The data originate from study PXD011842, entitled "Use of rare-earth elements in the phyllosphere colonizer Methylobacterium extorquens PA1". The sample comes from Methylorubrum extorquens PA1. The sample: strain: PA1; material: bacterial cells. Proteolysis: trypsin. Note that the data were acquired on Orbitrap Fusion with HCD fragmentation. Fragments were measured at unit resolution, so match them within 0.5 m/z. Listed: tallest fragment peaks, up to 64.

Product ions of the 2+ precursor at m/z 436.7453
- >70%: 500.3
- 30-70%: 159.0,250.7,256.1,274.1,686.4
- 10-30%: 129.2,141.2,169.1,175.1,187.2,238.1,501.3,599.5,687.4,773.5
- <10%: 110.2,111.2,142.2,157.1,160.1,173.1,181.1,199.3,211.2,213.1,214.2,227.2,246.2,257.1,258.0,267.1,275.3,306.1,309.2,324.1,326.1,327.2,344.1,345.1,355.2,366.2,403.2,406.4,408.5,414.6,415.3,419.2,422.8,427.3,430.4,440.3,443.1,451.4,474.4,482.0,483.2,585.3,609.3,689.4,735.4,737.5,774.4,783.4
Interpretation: VSSVPEVR (prob. 99%)
PTMs: none | Molecular formula: C37H65N11O13 | Calculated monoisotopic mass: 871.4763 Da | Error: -0.3 ppm | Share of listed intensity explained: 69% | Cleavages seen: 6 of 7 | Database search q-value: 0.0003 | Organism: Methylorubrum extorquens | Measured neutral mass: 871.476 Da
Fragment matches:
y1-H2O+ 157.1
a2+ 159.0
b2-H2O+ 169.1
y1+ 175.1
b2+ 187.2
a3+ 246.2
y4++ 250.7
b3-H2O+ or y2-H2O+ 256.1
b3+ or y2+ 274.1
b4-H2O+ 355.2
y3+ 403.2
y4-NH3+ 483.2
y4+ 500.3
y4+ 13C 501.3
y5+ 599.5
y6+ 686.4
y6+ 13C 687.4
y7+ 773.5
y7+ 13C 774.4